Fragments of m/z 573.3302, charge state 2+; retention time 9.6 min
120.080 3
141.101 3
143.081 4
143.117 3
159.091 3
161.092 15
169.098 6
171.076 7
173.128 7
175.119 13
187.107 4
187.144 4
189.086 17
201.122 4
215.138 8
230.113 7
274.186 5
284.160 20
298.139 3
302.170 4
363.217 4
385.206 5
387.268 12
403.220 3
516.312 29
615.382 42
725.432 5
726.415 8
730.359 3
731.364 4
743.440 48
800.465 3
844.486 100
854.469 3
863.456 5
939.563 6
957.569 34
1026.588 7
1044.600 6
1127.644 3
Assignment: TSLTQVEIVR (confidence 0.99)
PTMs: none | Elemental formula: C49H88N14O17 | Calculated monoisotopic mass: 1144.6452 Da | Intensity explained: 89% | Backbone bonds with an ion: 9 of 9 | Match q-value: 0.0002 | Order not fixed by the main ion series: none
Labelled peaks: [(161.092, "a2"), (171.076, "b2-18"), (173.128, "int. SL-28"), (175.119, "y1"), (187.144, "int. LT-28"), (189.086, "b2"), (201.122, "int. SL"), (215.138, "int. LT"), (230.113, "int. TQ"), (274.186, "y2"), (284.160, "b3-18"), (302.170, "b3"), (363.217, "y6-18^2+"), (385.206, "b4-18"), (387.268, "y3"), (403.220, "b4"), (516.312, "y4"), (615.382, "y5"), (725.432, "y6-18"), (726.415, "y6-17"), (743.440, "y6"), (844.486, "y7"), (939.563, "y8-18"), (957.569, "y8"), (1026.588, "y9-18"), (1044.600, "y9")]

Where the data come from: The enzyme used for digestion was trypsin. Instrument = Orbitrap Fusion Lumos.